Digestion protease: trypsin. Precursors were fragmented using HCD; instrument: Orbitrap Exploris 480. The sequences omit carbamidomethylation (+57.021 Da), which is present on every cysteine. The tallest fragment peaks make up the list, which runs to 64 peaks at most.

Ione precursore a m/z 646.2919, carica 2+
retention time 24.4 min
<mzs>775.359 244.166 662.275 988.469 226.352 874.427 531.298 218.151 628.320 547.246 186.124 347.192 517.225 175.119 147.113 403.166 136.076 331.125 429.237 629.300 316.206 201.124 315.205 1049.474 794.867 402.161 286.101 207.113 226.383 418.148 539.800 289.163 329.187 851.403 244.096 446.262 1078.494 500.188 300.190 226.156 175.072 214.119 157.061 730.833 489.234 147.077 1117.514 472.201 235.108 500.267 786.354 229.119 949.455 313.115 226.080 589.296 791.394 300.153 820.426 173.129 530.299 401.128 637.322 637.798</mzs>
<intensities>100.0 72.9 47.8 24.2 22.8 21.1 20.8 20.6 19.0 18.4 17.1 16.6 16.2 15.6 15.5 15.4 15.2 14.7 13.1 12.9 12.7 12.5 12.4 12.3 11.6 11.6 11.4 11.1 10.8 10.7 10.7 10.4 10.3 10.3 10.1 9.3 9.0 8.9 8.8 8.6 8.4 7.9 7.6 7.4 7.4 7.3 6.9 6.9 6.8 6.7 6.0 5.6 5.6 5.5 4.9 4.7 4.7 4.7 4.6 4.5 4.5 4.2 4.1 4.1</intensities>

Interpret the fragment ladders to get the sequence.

In neutral form, the 2+ precursor at m/z 646.2919 has a mass of 1290.569 Da.

The y ladder begins at 19.018 (water plus a proton) and is read from the C-terminus:
y1 175.119: +156.101 = R
y ion 289.163: +114.044 = perhaps N, or G + G
y ion 547.246: +258.083 = perhaps E + E
y ion 662.275: +115.029 = D
y ion 775.359: +113.084 = L/I
y ion 874.427: +99.068 = V
y ion 988.469: +114.042 = N
y ion 1117.514: +129.045 = E
Spacing between the final y ion and MH+: 174.06 = perhaps S + S

b series, N-terminal residue first, counted from a proton (1.007):
b2 175.072: +174.065 = perhaps S + S
b ion 517.225: +342.153 = a stretch that the mass alone does not identify

Result: [174.065]ENVLD[258.083][114.044]R, incomplete where a mass is shown. I and L are not distinguished.

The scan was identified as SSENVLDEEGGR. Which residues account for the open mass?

- SS: calculated 174.064, observed 174.065
- EE: calculated 258.085, observed 258.083
- GG: calculated 114.043, observed 114.044
The whole peptide comes to 1290.569 Da, against 1290.569 measured.

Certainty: 99%
Assigned peaks: a2+ at 147.08, b2-H2O+ at 157.06, b2+ at 175.07, y1+ at 175.12, int. EGG-H2O at 226.08, int. EGG at 244.10, b3-H2O+ at 286.10, y3+ at 289.16, int. SEN-H2O at 313.12, int. SEN at 331.13, b4-NH3+ at 401.13, a5+ at 489.23, b5+ at 517.23, y5+ at 547.25, y6+ at 662.28, y7+ at 775.36, y8+ at 874.43, y9+ at 988.47, y10+ at 1117.51